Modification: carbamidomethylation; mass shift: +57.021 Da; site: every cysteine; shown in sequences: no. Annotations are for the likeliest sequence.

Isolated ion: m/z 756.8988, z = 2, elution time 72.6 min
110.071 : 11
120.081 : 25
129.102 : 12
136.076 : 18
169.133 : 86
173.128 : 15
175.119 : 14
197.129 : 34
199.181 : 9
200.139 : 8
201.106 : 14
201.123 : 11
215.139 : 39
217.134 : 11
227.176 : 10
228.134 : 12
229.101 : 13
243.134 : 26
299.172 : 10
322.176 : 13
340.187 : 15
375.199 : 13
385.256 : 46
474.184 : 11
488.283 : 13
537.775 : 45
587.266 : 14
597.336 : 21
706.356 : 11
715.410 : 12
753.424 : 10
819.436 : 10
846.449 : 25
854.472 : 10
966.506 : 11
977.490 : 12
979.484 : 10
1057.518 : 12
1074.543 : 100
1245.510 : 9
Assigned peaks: 375.199 = y4 | 488.283 = y5 | 715.410 = y7 | 846.449 = y8 | 977.490 = y9 | 1074.543 = y10 | 537.775 = y10^2 | 243.134 = b2 | 340.187 = b3 | 129.102 = y1-18 | 1057.518 = y10-17 | 322.176 = b3-18 | 215.139 = a2 | 169.133 = int(PV-28) | 197.129 = int(PV) | 199.181 = int(IL-28) | 200.139 = int(NI-28) | 201.106 = int(PM-28) | 227.176 = int(IL) | 228.134 = int(NI) | 229.101 = int(PM) | 474.184 = int(PMMN) | 587.266 = int(PMMNI)
Peptide: ELPVPMMNILNGGK (99%)
Molecular formula: C66H113N17O19S2; Matched intensity: 68%; Cleavages seen: 8 of 13; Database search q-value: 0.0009; Protein match: Enolase (eno, A0A857DMN4); Residues: 141-154; Taxon: Dehalobacter restrictus; Order not fixed by the main ion series: E1-L2, N8-I9, N11-K14

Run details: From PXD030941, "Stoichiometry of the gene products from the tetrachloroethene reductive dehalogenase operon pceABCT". In terms of species, the sample is from Dehalobacter restrictus. Digestion: trypsin. The spectra come from Orbitrap Exploris 480, and fragmentation was by HCD.